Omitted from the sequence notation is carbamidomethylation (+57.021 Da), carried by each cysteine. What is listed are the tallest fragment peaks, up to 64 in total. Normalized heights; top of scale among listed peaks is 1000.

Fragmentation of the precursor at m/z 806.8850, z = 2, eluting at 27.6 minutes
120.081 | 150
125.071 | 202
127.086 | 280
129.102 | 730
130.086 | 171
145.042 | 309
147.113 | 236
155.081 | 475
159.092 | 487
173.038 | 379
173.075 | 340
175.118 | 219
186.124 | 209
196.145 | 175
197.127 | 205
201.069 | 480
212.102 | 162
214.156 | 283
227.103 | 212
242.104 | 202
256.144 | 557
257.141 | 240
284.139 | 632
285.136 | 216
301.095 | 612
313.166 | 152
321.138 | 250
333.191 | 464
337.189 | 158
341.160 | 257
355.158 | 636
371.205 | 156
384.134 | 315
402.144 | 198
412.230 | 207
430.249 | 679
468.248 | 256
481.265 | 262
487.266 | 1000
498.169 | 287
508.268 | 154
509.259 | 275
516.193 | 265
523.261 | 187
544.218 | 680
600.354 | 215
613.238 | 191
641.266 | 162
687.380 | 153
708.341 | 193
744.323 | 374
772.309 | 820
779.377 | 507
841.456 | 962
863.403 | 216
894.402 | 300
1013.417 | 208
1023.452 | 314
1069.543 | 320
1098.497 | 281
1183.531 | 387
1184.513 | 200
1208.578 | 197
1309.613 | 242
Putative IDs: {"M[+15.9949]AQT[-18.0106]NPMPGSLGPWK": 0.60, "something else": 0.40}
Observed mass: 1611.755 Da
Labelled peaks:
120.081 | 150 unknown
125.071 | 202 unknown
127.086 | 280 unknown
129.102 | 730 y_1-H2O
130.086 | 171 y_1-NH3
145.042 | 309 unknown
147.113 | 236 y_1
155.081 | 475 b_2-CH4SO
159.092 | 487 imm W
173.038 | 379 unknown
173.075 | 340 unknown
175.118 | 219 unknown
186.124 | 209 unknown
196.145 | 175 unknown
197.127 | 205 unknown
201.069 | 480 b_2-H2O
212.102 | 162 unknown
214.156 | 283 unknown
227.103 | 212 unknown
242.104 | 202 unknown
256.144 | 557 unknown
257.141 | 240 unknown
284.139 | 632 unknown
285.136 | 216 unknown
301.095 | 612 unknown
313.166 | 152 unknown
321.138 | 250 unknown
333.191 | 464 y_2
337.189 | 158 unknown
341.160 | 257 int(GPW)
355.158 | 636 unknown
371.205 | 156 unknown
384.134 | 315 unknown
402.144 | 198 unknown
412.230 | 207 y_8-H2O++
430.249 | 679 y_3
468.248 | 256 unknown
481.265 | 262 unknown
487.266 | 1000 y_4
498.169 | 287 unknown
508.268 | 154 unknown
509.259 | 275 unknown
516.193 | 265 unknown
523.261 | 187 unknown
544.218 | 680 b_5
600.354 | 215 y_5
613.238 | 191 unknown
641.266 | 162 b_6
687.380 | 153 y_6
708.341 | 193 unknown
744.323 | 374 unknown
772.309 | 820 b_7
779.377 | 507 unknown
841.456 | 962 y_8
863.403 | 216 unknown
894.402 | 300 unknown
1013.417 | 208 b_10
1023.452 | 314 unknown
1069.543 | 320 y_10
1098.497 | 281 unknown
1183.531 | 387 b_12
1184.513 | 200 unknown
1208.578 | 197 unknown
1309.613 | 242 unknown

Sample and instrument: In terms of species, the sample is from Mus musculus. Experimental condition: strain: C57BL/6J; material: retina; extract: global proteome (no glycan enrichment). Protein digestion was performed with trypsin. Instrument: LTQ Orbitrap Velos, HCD.